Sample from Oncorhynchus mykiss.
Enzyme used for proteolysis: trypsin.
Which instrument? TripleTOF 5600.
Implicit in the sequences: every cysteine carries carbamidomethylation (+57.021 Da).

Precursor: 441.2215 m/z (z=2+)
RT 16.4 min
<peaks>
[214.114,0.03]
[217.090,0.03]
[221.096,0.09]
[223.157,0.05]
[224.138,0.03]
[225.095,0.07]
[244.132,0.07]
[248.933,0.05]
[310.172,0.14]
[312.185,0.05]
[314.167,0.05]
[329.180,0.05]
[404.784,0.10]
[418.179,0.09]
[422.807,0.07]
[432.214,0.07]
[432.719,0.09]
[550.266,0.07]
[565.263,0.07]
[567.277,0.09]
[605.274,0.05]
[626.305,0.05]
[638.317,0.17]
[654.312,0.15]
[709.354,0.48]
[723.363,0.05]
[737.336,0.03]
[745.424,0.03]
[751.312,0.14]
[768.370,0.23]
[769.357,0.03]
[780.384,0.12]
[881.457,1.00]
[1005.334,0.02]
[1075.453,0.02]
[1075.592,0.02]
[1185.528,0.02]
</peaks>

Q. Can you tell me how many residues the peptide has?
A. 9 residues in total.

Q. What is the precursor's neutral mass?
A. 880.428 Da, i.e. (m/z − 1.00728) × 2.

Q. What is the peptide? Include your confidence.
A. TAAAAADYK (99%)

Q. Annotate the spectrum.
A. y7 709.354, y6 638.317, y2 310.172, y8 780.384, y5 567.277, b3 244.132, precursor-H2O^2 432.214

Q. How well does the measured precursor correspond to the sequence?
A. A theoretical m/z of 441.2218 puts the error at -0.7 ppm.

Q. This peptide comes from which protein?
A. Calnexin (A0A8C7UW30), residues 526 to 534; it is shared, with other genes numbering 3.

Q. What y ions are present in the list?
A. y2, y5, y6, y7 and y8.

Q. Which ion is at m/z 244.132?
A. Peak at m/z 244.132, assigned b3: the first 3 residues (TAA), charge 1+.